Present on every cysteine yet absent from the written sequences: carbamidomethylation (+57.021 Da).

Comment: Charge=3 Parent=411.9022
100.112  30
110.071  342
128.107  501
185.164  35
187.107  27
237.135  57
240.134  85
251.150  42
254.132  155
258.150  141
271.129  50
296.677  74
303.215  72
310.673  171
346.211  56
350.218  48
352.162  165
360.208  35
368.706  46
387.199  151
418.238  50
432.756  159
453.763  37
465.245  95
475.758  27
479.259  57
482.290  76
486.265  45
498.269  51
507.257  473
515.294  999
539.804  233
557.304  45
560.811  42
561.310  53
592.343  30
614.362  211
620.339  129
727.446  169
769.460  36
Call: (+42.01)-IDVHLVPDRK [high, 99%]
Formula: C55H92N16O16
Calculated monoisotopic mass: 1232.6877 Da
Share of listed intensity explained: 85%
Cleavages seen: 8 of 9
Protein match: Complement factor H (CFH, P08603)
Protein's organism: Homo sapiens
Neutral mass: 1232.685 Da
Stretches of unproven order: R9-K10
Fragment ions: {"y2": 303.215, "y3": 418.238, "y4": 515.294, "y4++": 258.150, "y5": 614.362, "y6": 727.446, "y7++": 432.756, "y8++": 482.290, "y9++": 539.804, "b2": 271.129, "b4": 507.257, "b4++": 254.132, "b5": 620.339, "b5++": 310.673, "b6++": 360.208, "y4-NH3": 498.269, "a1": 128.107, "a4": 479.259, "a5": 592.343, "int VH": 237.135, "int HL": 251.150, "int VHL": 350.218, "int DVH": 352.162, "int DVHL": 465.245, "imm. H": 110.071}

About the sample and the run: Species of origin: Homo sapiens. Enzymatic digestion was performed using trypsin. Fragmented by HCD.